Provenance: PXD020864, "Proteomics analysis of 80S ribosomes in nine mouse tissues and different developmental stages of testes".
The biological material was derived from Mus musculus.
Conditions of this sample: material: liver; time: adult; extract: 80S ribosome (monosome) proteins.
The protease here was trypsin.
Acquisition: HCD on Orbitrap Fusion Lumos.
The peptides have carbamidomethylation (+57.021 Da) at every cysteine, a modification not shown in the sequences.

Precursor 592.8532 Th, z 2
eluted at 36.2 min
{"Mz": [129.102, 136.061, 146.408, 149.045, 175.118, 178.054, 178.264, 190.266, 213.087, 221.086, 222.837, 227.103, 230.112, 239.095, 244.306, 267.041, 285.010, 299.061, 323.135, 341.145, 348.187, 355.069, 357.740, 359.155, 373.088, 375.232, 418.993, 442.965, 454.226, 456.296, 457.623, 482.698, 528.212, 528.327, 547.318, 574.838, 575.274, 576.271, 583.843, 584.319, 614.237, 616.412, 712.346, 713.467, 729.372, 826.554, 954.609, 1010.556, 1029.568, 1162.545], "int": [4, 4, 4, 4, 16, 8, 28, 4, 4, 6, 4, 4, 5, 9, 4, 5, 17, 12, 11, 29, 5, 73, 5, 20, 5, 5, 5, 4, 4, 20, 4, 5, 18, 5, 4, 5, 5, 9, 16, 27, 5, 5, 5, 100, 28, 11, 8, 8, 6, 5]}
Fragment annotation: y1 = 175.118, b2-H2O = 213.087, b3-H2O = 341.145, b3 = 359.155, y3 = 375.232, b4-H2O = 454.226, y9++ = 528.327, p-H2O++ = 583.843, y5 = 616.412, y6 = 713.467, y7 = 826.554, y8 = 954.609
Call: ETQIPLKLSR
ID confidence: low, 50%
Other contenders: ETQIPLKISR (low, 50%)
The I/L forms fit the peaks equally well.